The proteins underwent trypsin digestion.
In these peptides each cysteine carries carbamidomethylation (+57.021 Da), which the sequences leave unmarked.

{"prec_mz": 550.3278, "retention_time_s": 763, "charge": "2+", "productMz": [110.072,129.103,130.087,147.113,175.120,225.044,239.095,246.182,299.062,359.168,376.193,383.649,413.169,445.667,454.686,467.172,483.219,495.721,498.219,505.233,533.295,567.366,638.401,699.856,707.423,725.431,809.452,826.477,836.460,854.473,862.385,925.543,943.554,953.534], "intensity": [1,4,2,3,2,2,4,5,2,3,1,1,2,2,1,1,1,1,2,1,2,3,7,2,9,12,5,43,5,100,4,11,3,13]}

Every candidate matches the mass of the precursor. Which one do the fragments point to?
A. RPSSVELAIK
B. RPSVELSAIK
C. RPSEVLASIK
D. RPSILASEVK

D fits best.

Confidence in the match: high
Assignments: y1 147.113, y2 246.182, y5 533.295, y9 943.554, b5 567.366, b6 638.401, b7 725.431, b8 854.473, b9 953.534, y1-H2O 129.103, y1-NH3 130.087, y9-H2O 925.543, b7-H2O 707.423, b8-H2O 836.460, a8 826.477